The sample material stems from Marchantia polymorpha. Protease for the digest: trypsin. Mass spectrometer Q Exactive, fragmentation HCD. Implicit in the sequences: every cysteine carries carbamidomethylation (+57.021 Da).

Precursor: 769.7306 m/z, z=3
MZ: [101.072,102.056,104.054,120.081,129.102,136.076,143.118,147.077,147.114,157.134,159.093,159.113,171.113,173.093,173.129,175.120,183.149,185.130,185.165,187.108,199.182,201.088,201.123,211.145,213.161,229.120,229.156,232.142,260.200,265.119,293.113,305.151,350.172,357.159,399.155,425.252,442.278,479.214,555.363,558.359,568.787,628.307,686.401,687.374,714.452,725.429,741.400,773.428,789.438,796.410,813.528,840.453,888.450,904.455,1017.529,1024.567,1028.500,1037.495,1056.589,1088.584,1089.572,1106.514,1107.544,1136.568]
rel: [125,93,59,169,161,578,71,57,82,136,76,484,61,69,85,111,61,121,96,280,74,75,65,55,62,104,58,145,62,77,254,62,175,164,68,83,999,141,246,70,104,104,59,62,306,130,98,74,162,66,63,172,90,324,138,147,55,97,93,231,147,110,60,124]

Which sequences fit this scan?
SVYEPMQTGLIAIDSM[Oxidation]IPIGR
Posterior probability: 99%

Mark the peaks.
101.072 is imm Q; 102.056 is imm E; 104.054 is imm M; 136.076 is imm Y; 143.118 is int(GL-CO); 157.134 is int(IA-CO); 159.113 is a2; 171.113 is int(GL); 175.120 is y1; 183.149 is int(IP-CO); 185.130 is int(IA); 187.108 is b2; 201.123 is int(ID-CO); 211.145 is int(IP); 229.120 is int(ID); 232.142 is y2; 265.119 is int(YE-CO); 293.113 is int(YE); 350.172 is b3; 357.159 is int(PMQ); 425.252 is y4-NH3; 442.278 is y4; 479.214 is b4; 555.363 is y5; 725.429 is y7-CH4SO; 789.438 is y7; 840.453 is y8-CH4SO; 904.455 is y8; 1017.529 is y9; 1088.584 is y10; 1106.514 is b10

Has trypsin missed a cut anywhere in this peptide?
Zero missed sites.

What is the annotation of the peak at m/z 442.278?
m/z 442.278 = y4; the last 4 residues (PIGR), charge 1+.

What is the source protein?
ATP synthase subunit alpha, chloroplastic (atpA, P06283), residues 142 to 162.

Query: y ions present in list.
y1, y2, y4, y5, y7, y8, y9 and y10.